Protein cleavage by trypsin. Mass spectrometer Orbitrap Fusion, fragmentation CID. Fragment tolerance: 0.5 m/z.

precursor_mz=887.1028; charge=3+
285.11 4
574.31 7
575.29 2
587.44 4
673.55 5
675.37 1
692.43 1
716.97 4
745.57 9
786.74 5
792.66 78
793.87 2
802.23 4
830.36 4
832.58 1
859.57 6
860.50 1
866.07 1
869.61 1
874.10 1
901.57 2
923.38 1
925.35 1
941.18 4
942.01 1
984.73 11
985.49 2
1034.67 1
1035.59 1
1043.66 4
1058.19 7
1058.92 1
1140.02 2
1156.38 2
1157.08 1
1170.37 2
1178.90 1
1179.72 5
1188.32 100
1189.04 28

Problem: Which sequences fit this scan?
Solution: NGLPYFSYDLGSGDTHTM(ox)IPTK(tmt) [95%]

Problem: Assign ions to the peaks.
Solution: b3 at 285.11, y3 at 574.31, y3 iso1 at 575.29, y8²⁺ at 587.44, y10²⁺ at 673.55, y11²⁺ at 716.97, y12²⁺ at 745.57, y19³⁺ at 792.66, y13²⁺ at 802.23, y20³⁺ at 830.36, y14²⁺ at 859.57, y15²⁺ at 941.18, y16²⁺ at 984.73, b19²⁺ at 1043.66, y17²⁺ at 1058.19, y18²⁺ at 1140.02, y19²⁺ at 1188.32

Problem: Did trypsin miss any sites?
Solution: Zero.

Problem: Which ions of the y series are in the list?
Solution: y3, y8, y10, y11, y12, y13, y14, y15, y16, y17, y18, y19 and y20.